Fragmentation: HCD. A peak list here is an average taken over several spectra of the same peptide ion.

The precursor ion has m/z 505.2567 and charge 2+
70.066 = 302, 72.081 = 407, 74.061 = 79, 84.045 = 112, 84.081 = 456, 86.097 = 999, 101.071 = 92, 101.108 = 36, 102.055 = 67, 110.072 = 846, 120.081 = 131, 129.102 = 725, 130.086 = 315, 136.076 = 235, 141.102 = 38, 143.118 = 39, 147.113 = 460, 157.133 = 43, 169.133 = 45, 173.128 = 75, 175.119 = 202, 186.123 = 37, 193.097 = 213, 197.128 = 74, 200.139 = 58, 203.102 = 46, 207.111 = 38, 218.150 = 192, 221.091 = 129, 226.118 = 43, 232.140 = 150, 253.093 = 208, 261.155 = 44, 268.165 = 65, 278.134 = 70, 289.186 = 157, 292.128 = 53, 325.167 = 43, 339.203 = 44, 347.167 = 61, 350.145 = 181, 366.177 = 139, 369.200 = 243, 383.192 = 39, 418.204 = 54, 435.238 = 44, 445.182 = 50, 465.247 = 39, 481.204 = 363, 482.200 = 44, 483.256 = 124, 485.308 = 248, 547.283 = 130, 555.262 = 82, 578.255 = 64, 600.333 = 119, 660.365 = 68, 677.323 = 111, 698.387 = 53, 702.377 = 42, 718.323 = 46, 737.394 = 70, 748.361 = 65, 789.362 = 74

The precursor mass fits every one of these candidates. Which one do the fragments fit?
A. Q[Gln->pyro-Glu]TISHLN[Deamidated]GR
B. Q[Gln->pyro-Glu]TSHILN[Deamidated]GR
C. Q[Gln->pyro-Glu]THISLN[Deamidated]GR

Option C: Q[Gln->pyro-Glu]THISLN[Deamidated]GR.

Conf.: 0.99
Annotated peaks: 175.12 [y1], 232.14 [y2], 347.17 [y3], 547.28 [y5], 660.37 [y6], 350.15 [b3], 418.20 [b8 2+], 84.05 [a1], 74.06 [immonium T], 86.10 [immonium L/I], 110.07 [immonium H]